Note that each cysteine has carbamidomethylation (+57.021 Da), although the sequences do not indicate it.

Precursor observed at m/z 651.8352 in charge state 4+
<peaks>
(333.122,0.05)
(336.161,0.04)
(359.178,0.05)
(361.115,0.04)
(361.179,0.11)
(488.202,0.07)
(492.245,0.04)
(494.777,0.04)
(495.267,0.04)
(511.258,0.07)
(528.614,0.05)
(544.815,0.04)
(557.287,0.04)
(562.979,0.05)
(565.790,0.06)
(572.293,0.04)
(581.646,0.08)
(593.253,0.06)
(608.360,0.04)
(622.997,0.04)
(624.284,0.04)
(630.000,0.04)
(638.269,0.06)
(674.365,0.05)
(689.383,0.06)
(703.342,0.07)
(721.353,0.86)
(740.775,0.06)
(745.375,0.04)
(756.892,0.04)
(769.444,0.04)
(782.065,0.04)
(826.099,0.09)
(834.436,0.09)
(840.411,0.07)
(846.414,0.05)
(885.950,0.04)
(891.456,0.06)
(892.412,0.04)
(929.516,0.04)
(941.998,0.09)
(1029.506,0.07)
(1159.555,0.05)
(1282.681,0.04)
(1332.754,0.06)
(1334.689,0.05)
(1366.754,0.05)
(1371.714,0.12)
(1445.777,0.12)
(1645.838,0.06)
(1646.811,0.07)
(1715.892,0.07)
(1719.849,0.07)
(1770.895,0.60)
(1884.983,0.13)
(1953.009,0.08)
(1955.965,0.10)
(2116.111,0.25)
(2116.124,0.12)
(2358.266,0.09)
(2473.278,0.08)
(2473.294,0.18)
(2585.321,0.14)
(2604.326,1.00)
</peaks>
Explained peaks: y_6 = 721.35, y_6++ = 361.18, y_7 +I = 834.44, y_8 +G = 891.46, y_10 +MH = 1159.56, y_12 +VI = 1371.71, y_14 +HH = 1645.84, y_18 = 2116.11, y_20 +NK = 2358.27, y_21 +N(deam) = 2473.28, b_3 +MN(deam)N = 361.12, b_7 = 846.41, b_12 = 1445.78, b_15 +MHG = 1770.90, b_15++ = 885.95, y_4-H2O = 492.25, y_6-H2O = 703.34, a_3 = 333.12, parent = 2604.33, PLFLH internal = 608.36
Suggested sequence: MN(deam)NKPLFLHHVIMHGIPNFESK (low, 60%); or MNN(deam)KPLFLHHVIMHGIPNFESK (very low, 35%)
Too few site-determining ions to place the modification firmly.
Source protein: Tensin-1 (TNS1, Q9HBL0)
Location: 304-325

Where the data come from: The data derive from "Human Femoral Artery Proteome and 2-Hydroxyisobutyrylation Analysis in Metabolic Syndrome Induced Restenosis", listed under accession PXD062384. The biological material was derived from Homo sapiens. Digest: trypsin. MS/MS acquired on timsTOF Pro. Fragments with a clear isotope pattern were recalculated as singly charged ions.